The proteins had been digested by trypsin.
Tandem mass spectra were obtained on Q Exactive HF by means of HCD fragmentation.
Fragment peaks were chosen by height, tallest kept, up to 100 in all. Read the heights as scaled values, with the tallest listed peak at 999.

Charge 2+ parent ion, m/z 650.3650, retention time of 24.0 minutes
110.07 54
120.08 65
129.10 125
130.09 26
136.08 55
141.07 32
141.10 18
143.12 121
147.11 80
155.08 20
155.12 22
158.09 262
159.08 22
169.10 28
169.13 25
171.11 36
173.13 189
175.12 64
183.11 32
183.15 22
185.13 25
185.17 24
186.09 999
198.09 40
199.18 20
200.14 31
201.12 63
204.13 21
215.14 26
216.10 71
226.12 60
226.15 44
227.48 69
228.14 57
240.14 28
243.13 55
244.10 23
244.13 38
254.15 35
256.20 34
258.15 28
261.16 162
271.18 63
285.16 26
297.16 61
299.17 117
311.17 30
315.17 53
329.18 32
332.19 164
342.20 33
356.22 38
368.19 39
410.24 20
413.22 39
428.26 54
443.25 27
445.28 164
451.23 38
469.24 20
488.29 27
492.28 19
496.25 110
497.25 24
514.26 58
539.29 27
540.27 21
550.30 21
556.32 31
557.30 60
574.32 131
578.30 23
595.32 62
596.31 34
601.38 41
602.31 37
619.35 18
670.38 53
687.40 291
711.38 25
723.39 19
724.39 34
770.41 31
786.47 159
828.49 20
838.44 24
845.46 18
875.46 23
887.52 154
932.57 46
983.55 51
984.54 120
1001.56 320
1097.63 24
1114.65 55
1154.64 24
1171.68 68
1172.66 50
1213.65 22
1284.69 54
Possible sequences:
  [+57.0215]-AGINTVLELANK (0.90)
Modifications: carbamidomethylation on the N-terminus
Chemical formula: C56H98N16O19
Precursor mass error: -3.1 ppm
Matched intensity: 77%
Peaks accounted for: y1-18 = 129.10, y1-17 = 130.09, internal-GI-28 = 143.12, y1 = 147.11, a2 = 158.09, internal-GI = 171.11, internal-TV-28 = 173.13, internal-TV-18 = 183.11, internal-LA = 185.13, b2 = 186.09, internal-NT-18 = 198.09, internal-IN-28 = 200.14, internal-TV = 201.12, internal-LE-28 = 215.14, internal-NT = 216.10, internal-IN = 228.14, internal-LE = 243.13, y2-17 = 244.13, y2 = 261.16, a3 = 271.18, internal-GIN = 285.16, b3 = 299.17, internal-INT-18 = 311.17, y3-17 = 315.17, internal-INT = 329.18, y3 = 332.19, internal-VLE = 342.20, internal-LEL = 356.22, b4 = 413.22, y4-17 = 428.26, internal-TVLE = 443.25, y4 = 445.28, y9-18^2 = 492.28, b5-18 = 496.25, b5 = 514.26, y5-18 = 556.32, y5-17 = 557.30, y5 = 574.32, b6-18 = 595.32, b6-17 = 596.31, y6-17 = 670.38, y6 = 687.40, y7 = 786.47, b8-17 = 838.44, y8 = 887.52, y9-18 = 983.55, y9-17 = 984.54, y9 = 1001.56, y10-17 = 1097.63, y10 = 1114.65, y11-17 = 1154.64, y11 = 1171.68